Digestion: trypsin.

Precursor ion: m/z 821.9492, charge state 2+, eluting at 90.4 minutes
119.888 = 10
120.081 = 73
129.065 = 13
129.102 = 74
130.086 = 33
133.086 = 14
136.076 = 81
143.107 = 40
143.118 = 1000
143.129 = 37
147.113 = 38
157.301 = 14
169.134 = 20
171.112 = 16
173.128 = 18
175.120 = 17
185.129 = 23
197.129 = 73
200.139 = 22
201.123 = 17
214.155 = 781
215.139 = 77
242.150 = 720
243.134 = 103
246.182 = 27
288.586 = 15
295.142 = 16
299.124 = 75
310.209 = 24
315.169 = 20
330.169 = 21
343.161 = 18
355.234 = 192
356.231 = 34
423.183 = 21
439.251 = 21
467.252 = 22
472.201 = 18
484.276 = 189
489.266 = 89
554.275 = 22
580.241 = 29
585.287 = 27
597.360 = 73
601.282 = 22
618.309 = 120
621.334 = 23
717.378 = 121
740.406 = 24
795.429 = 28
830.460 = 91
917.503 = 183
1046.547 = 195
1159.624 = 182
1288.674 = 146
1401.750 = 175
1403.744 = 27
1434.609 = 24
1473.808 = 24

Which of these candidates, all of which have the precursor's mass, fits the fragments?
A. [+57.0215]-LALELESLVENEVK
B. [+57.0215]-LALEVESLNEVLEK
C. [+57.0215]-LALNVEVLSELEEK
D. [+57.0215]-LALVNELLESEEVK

Result: A, [+57.0215]-LALELESLVENEVK.

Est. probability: 85%
Peak identities:
* 129.102 = y1-H2O
* 130.086 = y1-NH3
* 143.118 = a1
* 147.113 = y1
* 171.112 = b1
* 173.128 = internal SL-CO
* 185.129 = internal AL
* 201.123 = internal SL
* 214.155 = a2
* 215.139 = internal LE-CO
* 242.150 = b2
* 243.134 = internal LE
* 246.182 = y2
* 330.169 = internal LES
* 343.161 = internal VEN
* 355.234 = b3
* 472.201 = internal VENE
* 484.276 = b4
* 489.266 = y4
* 597.360 = b5
* 601.282 = y5-NH3
* 618.309 = y5
* 717.378 = y6
* 795.429 = b7-H2O
* 830.460 = y7
* 1159.624 = y10
* 1288.674 = y11
* 1401.750 = y12